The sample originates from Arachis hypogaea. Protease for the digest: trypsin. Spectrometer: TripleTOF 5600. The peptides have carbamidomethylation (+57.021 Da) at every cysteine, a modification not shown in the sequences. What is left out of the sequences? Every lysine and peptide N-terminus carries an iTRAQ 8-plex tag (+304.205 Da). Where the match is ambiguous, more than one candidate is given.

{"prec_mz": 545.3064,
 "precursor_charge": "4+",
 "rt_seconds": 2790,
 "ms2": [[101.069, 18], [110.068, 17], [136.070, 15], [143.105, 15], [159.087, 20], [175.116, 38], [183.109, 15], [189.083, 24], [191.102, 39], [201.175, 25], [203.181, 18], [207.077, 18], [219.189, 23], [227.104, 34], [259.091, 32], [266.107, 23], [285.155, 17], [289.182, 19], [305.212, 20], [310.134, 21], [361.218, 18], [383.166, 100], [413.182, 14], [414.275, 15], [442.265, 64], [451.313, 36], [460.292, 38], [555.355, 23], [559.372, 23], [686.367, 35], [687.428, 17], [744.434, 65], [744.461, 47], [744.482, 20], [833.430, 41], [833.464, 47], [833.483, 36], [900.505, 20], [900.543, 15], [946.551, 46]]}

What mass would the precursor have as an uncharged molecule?
The value is 2177.196 Da, the product of (m/z − 1.00728) and 4.

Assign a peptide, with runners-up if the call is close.
- HLYDLFNQVGQVVSVR: 99%

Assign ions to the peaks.
y7 at 744.434 | b1 at 442.265 | b4 at 833.430 | y4 at 460.292 | y1 at 175.116 | b2 at 555.355 | intact tag at 305.212 | b13-H2O++ at 900.505 | y3 at 361.218 | y6 at 687.428 | int(QVG) at 285.155 | a1 at 414.275

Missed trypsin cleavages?
No, none.